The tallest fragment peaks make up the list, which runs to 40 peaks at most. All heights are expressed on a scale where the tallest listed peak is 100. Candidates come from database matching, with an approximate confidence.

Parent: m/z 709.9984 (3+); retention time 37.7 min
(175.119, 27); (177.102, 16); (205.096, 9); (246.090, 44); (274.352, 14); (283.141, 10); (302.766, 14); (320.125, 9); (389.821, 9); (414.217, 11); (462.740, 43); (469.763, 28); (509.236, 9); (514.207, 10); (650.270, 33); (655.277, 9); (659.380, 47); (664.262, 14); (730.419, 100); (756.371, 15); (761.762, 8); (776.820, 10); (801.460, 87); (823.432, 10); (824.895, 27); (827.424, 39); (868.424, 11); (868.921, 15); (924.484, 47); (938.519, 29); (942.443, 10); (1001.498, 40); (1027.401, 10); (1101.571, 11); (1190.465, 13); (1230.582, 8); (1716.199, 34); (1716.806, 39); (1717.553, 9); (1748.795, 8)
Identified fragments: 175.119 -> y1; 246.090 -> b2; 469.763 -> y9²⁺; 514.207 -> b9²⁺; 659.380 -> y6; 664.262 -> b11²⁺; 730.419 -> y7; 756.371 -> y14²⁺; 776.820 -> b14-H2O²⁺; 801.460 -> y8; 824.895 -> y15²⁺; 868.424 -> y16²⁺; 868.921 -> y16²⁺+i; 938.519 -> y9; 1027.401 -> b9; 1101.571 -> y10; 1190.465 -> b10
What it could be:
- MNFSHGSHEYHAATVANVR: 99%
Modifications: none
Matched intensity: 53%
Bonds covered: 10 of 18
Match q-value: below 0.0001
Source protein: Pyruvate kinase (Pyk, O62619)
Residues: 77-95
Taxon: Drosophila melanogaster
Observed mass: 2126.973 Da

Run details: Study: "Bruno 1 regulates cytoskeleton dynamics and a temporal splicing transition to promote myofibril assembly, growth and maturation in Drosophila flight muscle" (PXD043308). Organism(s): Drosophila melanogaster. Sample conditions: material: flight muscle. The peptides result from digestion with trypsin. Note that the data were acquired on Q Exactive HF with HCD fragmentation.